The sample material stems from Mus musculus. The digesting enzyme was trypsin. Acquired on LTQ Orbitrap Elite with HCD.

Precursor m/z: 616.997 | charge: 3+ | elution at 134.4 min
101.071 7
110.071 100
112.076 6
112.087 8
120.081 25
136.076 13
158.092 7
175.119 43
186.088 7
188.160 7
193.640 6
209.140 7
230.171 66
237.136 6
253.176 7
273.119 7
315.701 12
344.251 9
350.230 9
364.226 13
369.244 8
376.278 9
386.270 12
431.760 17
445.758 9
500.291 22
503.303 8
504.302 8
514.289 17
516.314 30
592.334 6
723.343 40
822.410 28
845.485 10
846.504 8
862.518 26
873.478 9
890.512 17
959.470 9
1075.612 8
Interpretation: (+229.16)-RFPPYHVGQTFDR, probability 0.99
Modified residues: a TMT 6/10/11-plex tag on the N-terminus
Chemical formula: C83[13C]4H126N23[15N]O21
Calculated monoisotopic mass: 1847.9634 Da
Matched intensity: 80%
Backbone bonds with an ion: 8 of 12
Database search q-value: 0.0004
From protein: Y-box-binding protein 3 (Ybx3, Q9JKB3)
Neutral mass: 1847.969 Da
Residues whose order the peaks leave open: F2-P3, Q9-D12
Fragment annotation:
Imm-Q 101.071
Imm-H 110.071
Imm-R-NH3 112.087
Imm-F 120.081
Imm-Y 136.076
y1-NH3 158.092
y1 175.119
int GQ 186.088
b1++ 193.640
int HV-CO 209.140
tag ion 230.171
int HV 237.136
y2-NH3 273.119
b3++ 315.701
b4++ 364.226
b1 386.270
b5++ 445.758
b6++ 514.289
b2-NH3 516.314
b8++ 592.334
y6 723.343
y7 822.410
a5 862.518
b5-NH3 873.478
b5 890.512
y8 959.470